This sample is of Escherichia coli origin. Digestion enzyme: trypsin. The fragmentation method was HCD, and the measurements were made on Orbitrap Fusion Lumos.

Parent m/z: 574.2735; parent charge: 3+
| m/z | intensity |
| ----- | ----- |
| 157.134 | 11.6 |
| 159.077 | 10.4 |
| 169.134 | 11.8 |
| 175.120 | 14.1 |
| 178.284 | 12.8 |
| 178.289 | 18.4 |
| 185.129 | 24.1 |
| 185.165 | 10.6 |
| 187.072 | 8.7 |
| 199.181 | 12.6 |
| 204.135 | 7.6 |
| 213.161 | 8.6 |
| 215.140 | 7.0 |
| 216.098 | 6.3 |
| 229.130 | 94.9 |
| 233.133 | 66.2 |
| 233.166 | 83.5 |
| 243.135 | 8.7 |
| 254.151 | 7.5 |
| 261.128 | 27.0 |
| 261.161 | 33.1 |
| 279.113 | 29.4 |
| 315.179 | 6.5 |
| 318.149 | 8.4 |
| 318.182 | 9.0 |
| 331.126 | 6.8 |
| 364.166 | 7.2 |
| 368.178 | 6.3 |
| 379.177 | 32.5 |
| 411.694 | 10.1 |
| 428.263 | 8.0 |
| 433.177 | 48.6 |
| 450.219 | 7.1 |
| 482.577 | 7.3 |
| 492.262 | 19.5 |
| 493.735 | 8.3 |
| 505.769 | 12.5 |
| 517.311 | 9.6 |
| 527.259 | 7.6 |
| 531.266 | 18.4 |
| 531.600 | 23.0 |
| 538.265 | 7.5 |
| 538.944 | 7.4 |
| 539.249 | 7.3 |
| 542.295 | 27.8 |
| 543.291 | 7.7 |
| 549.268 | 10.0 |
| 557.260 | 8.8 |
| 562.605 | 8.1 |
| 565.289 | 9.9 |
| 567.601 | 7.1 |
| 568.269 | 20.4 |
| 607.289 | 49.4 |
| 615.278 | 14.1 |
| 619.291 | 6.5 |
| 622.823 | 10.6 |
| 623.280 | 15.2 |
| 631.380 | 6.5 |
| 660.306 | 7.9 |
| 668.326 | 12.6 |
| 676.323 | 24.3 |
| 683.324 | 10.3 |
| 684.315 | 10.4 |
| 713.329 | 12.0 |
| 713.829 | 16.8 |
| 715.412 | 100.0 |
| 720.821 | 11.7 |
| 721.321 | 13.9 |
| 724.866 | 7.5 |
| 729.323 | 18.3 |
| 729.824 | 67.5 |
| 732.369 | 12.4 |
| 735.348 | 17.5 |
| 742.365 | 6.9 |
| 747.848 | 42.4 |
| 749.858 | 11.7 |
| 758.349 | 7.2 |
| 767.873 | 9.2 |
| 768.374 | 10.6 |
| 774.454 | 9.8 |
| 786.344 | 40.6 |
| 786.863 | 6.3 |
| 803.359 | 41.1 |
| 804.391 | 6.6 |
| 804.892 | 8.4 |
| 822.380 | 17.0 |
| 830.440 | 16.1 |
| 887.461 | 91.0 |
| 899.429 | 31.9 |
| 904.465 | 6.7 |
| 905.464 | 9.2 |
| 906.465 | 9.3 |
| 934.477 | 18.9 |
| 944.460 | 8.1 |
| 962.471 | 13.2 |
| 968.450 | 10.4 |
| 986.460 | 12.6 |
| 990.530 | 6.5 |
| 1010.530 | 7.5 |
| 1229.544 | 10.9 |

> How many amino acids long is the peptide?
The peptide is 15 residues long.

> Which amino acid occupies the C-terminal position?
Arginine, R.

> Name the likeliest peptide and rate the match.
DAADHIYLSQDLGM[Oxidation]R (confident)

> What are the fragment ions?
y1 at 175.120; y3 at 379.177; y4 at 492.262; y5 at 607.289; y6 at 735.348; y6^2 at 368.178; y7 at 822.380; y7^2 at 411.694; y13^2 at 767.873; b2 at 187.072; b6 at 623.280; b7 at 786.344; b8 at 899.429; b8^2 at 450.219; b9 at 986.460; b9^2 at 493.735; b11 at 1229.544; b11^2 at 615.278; y3-CH4SO at 315.179; y4-CH4SO at 428.263; y5-CH4SO at 543.291; b9-H2O at 968.450; a2 at 159.077; a7 at 758.349; p-H2O^3 at 568.269; int(LGM[Oxidation]) at 318.149; int(SQD) at 331.126; int(DLGM[Oxidation]) at 433.177; y13^2 13C at 768.374

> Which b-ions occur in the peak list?
b2, b6, b7, b8, b9 and b11.

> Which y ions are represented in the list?
y1, y3, y4, y5, y6, y7 and y13.

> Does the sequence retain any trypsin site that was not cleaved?
None.